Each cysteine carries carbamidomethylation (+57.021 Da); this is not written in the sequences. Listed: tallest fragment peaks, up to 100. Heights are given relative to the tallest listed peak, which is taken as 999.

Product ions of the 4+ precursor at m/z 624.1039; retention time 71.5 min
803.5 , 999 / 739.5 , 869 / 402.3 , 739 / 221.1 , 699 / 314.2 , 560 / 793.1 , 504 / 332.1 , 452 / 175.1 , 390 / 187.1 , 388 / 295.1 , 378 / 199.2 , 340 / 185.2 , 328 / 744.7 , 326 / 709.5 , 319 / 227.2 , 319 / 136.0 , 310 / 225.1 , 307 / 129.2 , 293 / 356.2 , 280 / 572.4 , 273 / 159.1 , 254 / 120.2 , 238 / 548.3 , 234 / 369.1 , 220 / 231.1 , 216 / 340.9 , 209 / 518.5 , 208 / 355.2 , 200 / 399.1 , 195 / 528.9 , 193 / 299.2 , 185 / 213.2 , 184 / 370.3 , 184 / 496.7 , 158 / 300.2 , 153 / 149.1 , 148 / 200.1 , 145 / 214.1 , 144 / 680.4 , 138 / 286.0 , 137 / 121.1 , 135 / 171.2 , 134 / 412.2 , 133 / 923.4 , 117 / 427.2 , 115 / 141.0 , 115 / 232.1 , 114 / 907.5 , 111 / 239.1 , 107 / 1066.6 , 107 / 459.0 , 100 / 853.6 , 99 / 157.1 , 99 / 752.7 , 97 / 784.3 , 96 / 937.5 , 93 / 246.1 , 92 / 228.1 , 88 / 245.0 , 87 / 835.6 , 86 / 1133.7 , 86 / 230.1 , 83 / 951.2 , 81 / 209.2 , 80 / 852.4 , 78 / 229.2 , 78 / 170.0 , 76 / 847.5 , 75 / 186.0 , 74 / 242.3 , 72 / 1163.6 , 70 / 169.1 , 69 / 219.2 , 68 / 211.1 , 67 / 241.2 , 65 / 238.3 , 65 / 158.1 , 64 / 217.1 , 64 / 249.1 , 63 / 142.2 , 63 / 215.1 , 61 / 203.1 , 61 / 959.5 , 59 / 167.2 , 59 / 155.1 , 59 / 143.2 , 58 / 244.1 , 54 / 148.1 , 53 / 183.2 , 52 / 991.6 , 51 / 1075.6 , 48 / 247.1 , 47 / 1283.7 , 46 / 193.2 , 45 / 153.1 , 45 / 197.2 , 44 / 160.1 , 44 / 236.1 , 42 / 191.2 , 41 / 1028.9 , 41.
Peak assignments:
- 175.1: y1 +R
- 548.3: y4 +HVH
- 1133.7: y10
- 744.7: y14++
- 496.7: y14+++
- 793.1: y15++ +P
- 187.1: b2 +GE
- 399.1: b4 +LV
- 709.5: b16++
- 803.5: b18++ +ST
- 169.1: b2-H2O
- 159.1: a2
- 157.1: y1-H2O or y2++
Candidate sequences:
1. GELVVIVAGAPPGTVGSTNLIHVHR (90%)
Modifications: none; Elemental formula: C111H185N33O32; Theoretical neutral mass: 2492.3863 Da; Error: +0.1 ppm; From protein: Pyruvate kinase (pyk, I7GAS3); Location: 442-466; Precursor neutral mass: 2492.386 Da; Stretches of unproven order: G1-E2, L3-V4, V5-A10, P12-V15, S17-T18, N19-I21, H22-H24

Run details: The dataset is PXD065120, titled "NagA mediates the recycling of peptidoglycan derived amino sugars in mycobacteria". The sample comes from Mycolicibacterium smegmatis. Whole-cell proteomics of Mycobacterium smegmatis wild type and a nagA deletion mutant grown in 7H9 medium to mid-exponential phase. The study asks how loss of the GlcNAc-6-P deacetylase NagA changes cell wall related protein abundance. Sample conditions: material: whole cells; medium: Middlebrook 7H9; time: mid-exponential phase (OD600 0.8); genotype: wild type. The protease used was trypsin. What were the spectra measured on? Orbitrap Fusion. Fragment tolerance: 0.5 m/z.